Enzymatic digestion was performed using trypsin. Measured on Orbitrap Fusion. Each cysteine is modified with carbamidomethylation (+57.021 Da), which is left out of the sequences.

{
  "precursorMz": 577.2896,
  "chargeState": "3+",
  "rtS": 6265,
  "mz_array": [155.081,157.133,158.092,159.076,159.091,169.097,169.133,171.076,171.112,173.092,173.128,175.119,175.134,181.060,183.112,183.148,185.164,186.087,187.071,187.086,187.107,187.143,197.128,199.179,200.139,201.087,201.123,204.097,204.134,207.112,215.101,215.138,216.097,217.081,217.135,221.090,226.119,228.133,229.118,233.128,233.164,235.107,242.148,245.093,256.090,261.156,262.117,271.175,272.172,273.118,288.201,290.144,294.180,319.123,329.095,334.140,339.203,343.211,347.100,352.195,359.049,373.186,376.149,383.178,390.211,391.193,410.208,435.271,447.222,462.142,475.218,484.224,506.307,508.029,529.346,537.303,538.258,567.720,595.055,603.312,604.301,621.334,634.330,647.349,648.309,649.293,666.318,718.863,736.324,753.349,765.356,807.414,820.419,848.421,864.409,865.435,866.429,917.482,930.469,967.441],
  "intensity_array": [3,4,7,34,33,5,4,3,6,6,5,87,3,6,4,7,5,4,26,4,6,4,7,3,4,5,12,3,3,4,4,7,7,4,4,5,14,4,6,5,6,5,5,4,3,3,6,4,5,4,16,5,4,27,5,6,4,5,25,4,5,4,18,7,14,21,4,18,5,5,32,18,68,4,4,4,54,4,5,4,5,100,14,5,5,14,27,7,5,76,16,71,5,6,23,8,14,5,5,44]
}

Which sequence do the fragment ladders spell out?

Precursor m/z 577.2896 at 3+ works out to 1728.847 Da neutral mass.

y series read C-terminus first; origin at water plus a proton (19.018):
y1 175.119: +156.101 = R
y2 290.144: +115.025 = D
y3 391.193: +101.049 = T
y4 538.258: +147.065 = F
y5 666.318: +128.060 = Q
y6 753.349: +87.031 = S
y7 866.429: +113.080 = L/I
From: last y ion; to: whole peptide (MH+); difference: 863.43 = an unread stretch

b ions read from the N-terminal end; the starting point is a proton (1.007):
b2 262.117: +261.110 = a mass that would fit F + N
b3 390.211: +128.094 = K
b(n) 765.356: +375.145 = an unread stretch
b(n) 864.409: +99.053 = V

What the steps support is [261.110]K[375.145]VLSQFTDR; they leave the rest open. I and L are not distinguished.

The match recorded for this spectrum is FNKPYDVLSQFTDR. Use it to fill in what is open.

FN accounts for the 261.110 gap (calc. 261.111).
PYD accounts for the 375.145 gap (calc. 375.143).
The whole peptide comes to 1728.847 Da, against 1728.847 measured.

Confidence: high, 99%
Annotated peaks:
175.12 → y1
753.35 → y6
538.26 → y4
475.22 → int. PYDV
666.32 → y5
864.41 → b7
391.19 → y3
376.15 → int. PYD
765.36 → b6
866.43 → y7
390.21 → b3
649.29 → y5-NH3
158.09 → y1-NH3
383.18 → b6^2+
262.12 → b2
848.42 → y7-H2O
736.32 → y6-NH3
290.14 → y2
648.31 → y5-H2O
373.19 → b3-NH3
245.09 → b2-NH3
273.12 → y2-NH3
Apparently also in the isolation window: GECWDAFLR, 2+, precursor 577.26. Ions: b2 187.07, y2 288.20, b3 347.10, y3 435.27, y4 506.31, y5 621.33, y6 807.41, y7 967.44